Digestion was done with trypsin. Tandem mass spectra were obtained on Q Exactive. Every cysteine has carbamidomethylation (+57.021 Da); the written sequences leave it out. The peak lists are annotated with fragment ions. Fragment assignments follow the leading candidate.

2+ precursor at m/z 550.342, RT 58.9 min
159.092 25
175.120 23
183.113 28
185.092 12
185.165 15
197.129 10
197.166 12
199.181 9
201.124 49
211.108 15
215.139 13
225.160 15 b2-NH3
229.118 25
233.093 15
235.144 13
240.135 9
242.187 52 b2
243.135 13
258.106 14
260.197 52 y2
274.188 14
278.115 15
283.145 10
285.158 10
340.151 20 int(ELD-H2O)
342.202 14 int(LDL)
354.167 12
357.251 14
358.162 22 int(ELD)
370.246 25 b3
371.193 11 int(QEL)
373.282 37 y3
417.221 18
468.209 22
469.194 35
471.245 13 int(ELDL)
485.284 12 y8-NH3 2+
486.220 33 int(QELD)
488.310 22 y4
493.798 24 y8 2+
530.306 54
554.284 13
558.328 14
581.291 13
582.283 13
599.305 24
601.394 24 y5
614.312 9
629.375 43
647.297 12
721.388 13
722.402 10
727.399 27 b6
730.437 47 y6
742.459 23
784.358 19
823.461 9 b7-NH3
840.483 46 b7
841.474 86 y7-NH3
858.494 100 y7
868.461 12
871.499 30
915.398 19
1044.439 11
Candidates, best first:
- IKQELDLLK, probability 99%
Mods: none | Elemental formula: C50H90N12O15 | Intensity explained: 47% | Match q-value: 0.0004 | Neutral mass: 1098.669 Da | Order not fixed by the main ion series: L8-K9